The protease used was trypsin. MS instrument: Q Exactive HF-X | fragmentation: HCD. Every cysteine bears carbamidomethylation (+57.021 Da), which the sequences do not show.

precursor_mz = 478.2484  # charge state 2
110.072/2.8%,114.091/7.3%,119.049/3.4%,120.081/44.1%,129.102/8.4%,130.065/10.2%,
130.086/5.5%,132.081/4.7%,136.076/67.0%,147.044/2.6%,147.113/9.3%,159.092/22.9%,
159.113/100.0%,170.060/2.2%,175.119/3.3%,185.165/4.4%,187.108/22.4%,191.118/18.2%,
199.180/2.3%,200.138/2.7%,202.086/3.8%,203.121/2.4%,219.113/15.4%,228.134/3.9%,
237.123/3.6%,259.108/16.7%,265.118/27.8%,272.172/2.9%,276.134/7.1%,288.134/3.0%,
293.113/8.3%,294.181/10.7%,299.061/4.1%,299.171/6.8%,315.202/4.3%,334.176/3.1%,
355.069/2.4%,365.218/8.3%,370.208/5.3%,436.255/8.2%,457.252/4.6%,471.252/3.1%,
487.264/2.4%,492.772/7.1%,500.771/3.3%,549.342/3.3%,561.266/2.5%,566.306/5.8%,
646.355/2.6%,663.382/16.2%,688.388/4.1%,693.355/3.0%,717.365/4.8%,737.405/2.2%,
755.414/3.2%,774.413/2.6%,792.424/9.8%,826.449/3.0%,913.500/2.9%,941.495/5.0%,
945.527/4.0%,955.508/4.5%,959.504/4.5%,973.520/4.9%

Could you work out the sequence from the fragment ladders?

The precursor appears at m/z 478.2484 with charge 2+; its neutral mass is 954.482 Da.

y fragments, read from the C-terminus, starting with one water and one proton (19.018):
y1 147.113: +128.095 = K
y2 294.181: +147.068 = F
y3 365.218: +71.037 = A
y4 436.255: +71.037 = A
y5 549.342: +113.087 = L/I
y6 663.382: +114.040 = N
y7 792.424: +129.042 = E
End of the y ladder to MH+: 163.07 = Y

The match is YENLAAFK (calculated mass 954.481 Da). The mass differences alone cannot distinguish L from I.

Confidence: 99%
Matched peaks: 120.081: Imm-F, 129.102: y1-18, 130.086: y1-17, 136.076: Imm-Y, 147.113: y1, 265.118: a2, 293.113: b2, 294.181: y2, 299.171: int(NLA), 365.218: y3, 370.208: int(NLAA), 436.255: y4, 549.342: y5, 646.355: y6-17, 663.382: y6, 774.413: y7-18, 792.424: y7